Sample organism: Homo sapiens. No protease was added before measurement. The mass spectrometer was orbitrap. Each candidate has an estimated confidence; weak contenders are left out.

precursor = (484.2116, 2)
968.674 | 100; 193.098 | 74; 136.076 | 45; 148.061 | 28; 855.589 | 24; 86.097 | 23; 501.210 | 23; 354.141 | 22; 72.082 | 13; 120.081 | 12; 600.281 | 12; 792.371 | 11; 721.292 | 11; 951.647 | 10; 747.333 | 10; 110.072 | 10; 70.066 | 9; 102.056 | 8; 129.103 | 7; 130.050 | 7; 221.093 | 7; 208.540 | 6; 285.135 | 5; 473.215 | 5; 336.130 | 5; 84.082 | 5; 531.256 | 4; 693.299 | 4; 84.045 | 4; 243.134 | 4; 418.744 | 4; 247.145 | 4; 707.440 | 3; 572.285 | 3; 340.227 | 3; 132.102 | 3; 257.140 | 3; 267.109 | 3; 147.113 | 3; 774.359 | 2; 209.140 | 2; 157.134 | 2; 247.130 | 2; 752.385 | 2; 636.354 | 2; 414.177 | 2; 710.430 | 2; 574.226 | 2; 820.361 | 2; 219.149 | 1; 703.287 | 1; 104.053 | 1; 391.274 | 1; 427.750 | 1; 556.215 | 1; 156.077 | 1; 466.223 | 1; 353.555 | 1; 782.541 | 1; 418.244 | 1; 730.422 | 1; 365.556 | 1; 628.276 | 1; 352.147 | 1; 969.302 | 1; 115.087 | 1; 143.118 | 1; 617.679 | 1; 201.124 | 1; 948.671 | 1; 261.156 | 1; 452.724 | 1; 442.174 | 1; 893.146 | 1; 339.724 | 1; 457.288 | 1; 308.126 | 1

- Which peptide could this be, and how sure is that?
  GYSEHFVE
Assignment confidence: 99%

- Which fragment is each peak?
  148.06 → y1
247.13 → y2
531.26 → y4
747.33 → y6
221.09 → b2
308.13 → b3
574.23 → b5
721.29 → b6
820.36 → b7
130.05 → y1-H2O
556.22 → b5-H2O
703.29 → b6-H2O
352.15 → b6-H2O++
193.10 → a2
693.30 → a6
792.37 → a7
336.13 → internal-SEH-H2O
354.14 → internal-SEH
414.18 → internal-EHF
501.21 → internal-SEHF
72.08 → imm V
84.05 → imm E-H2O
102.06 → imm E
110.07 → imm H
120.08 → imm F
136.08 → imm Y